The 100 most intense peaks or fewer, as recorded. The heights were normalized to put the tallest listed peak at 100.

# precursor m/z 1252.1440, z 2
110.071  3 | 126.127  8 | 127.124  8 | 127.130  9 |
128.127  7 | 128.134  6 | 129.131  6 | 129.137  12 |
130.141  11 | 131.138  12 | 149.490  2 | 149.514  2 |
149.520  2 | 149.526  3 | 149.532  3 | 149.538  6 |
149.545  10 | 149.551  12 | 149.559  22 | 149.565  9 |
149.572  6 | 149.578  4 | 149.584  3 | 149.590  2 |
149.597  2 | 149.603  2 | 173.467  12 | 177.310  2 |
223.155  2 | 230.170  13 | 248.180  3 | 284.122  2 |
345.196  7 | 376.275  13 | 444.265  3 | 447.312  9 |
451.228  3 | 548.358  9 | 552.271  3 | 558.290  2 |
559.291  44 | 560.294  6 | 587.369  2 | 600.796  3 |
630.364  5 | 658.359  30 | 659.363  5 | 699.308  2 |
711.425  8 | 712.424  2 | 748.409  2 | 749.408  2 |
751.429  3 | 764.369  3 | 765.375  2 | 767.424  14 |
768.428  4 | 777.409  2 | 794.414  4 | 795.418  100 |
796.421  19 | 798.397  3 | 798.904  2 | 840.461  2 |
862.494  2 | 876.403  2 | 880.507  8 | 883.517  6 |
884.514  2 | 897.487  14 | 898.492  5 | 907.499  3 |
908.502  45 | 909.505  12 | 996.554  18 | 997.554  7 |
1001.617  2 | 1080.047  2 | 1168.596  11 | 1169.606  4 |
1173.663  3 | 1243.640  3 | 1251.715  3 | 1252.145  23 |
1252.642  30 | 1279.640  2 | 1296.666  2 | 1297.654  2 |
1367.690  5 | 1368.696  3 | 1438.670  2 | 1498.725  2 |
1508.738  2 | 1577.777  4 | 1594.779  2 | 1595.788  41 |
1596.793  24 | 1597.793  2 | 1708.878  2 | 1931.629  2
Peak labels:
795.418,b5
908.502,b6
559.291,b3
1595.788,y13
658.359,b4
1252.642,precursor^2+ M+1
1596.793,y13 M+1
1252.145,precursor^2+
796.421,b5 M+1
996.554,y7
767.424,a5
897.487,y6
230.170,whole tag
376.275,y1
131.138,reporter ion
909.505,b6 M+1
129.137,reporter ion
1168.596,y9
130.141,reporter ion
127.130,reporter ion
548.358,y3
447.312,y2
127.124,reporter ion
711.425,y4
126.127,reporter ion
880.507,a6
997.554,y7 M+1
128.127,reporter ion
345.196,b1
560.294,b3 M+1
129.131,reporter ion
128.134,reporter ion
659.363,b4 M+1
630.364,a4
1367.690,y11
898.492,y6 M+1
768.428,a5 M+1
1169.606,y9 M+1
1577.777,y13-H2O
1243.640,precursor-NH3^2+
451.228,internal VDVH
110.071,imm(H)
798.397,y13^2+
444.265,b2
1368.696,y11 M+1
1296.666,y10
798.904,y13^2+ M+1
1597.793,y13 M+2
1080.047,y18^2+
1708.878,y14
840.461,y5
1498.725,y12
712.424,y4 M+1
1279.640,y10-NH3
777.409,b5-H2O
Proposed sequence: [TMT6plex]-DVDVHIPMAQGDVGEYTAK[TMT6plex] (99%)
Mods: a TMT 6/10/11-plex tag on the N-terminus and a TMT 6/10/11-plex tag on K19 | Precursor error: -3.8 ppm | Intensity explained: 79% | Observed mass: 2502.273 Da | Residues whose order the peaks leave open: G11-D12

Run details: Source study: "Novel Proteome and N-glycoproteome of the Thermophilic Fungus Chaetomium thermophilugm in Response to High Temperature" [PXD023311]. The analysed material came from Thermochaetoides thermophila. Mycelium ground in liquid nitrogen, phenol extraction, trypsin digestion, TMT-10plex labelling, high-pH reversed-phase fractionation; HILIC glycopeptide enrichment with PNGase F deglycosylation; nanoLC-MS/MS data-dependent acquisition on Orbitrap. The sample: strain: CGMCC 3.17990; material: mycelium; medium: CCM medium; time: 3 days growth; temperature: 30, 50 and 55 °C mixed in one TMT set; fraction: 11. Digest: trypsin. Which instrument and fragmentation? Q Exactive Plus and HCD.